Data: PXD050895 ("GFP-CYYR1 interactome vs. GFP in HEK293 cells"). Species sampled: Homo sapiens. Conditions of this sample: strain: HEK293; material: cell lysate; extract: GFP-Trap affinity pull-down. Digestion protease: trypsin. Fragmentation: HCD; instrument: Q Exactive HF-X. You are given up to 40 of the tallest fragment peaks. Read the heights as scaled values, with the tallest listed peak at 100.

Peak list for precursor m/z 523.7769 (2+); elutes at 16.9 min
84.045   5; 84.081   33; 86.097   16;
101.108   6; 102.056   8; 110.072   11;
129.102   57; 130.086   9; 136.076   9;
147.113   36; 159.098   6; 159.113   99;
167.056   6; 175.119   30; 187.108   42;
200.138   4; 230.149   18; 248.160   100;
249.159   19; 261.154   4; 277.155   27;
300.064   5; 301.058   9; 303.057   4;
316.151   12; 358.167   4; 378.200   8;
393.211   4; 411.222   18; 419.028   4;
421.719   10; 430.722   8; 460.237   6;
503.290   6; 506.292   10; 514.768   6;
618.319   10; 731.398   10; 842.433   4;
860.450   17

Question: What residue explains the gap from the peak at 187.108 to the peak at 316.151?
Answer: Peak-to-peak difference 129.043; matches glutamate (E), residue mass 129.043.

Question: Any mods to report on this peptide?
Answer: The answer is no.

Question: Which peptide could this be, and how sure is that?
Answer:
1. SVEIDNKNK [99%]

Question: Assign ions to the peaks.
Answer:
147.11,y1
261.15,y2
503.29,y4
618.32,y5
731.40,y6
860.45,y7
430.72,y7++
187.11,b2
316.15,b3
129.10,y1-H2O
130.09,y1-NH3
842.43,y7-H2O
421.72,y7-H2O++
411.22,b4-H2O
159.11,a2
514.77,precursor-H2O++
84.05,Imm-E-H2O
84.08,Imm-K-NH3
86.10,Imm-L/I
101.11,Imm-K
102.06,Imm-E

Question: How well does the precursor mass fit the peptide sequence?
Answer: Error in ppm: -1.1 (calculated m/z 523.7775).

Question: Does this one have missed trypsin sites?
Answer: The chain stayed uncut after K7, which makes 1.

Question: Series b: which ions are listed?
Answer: b2 and b3.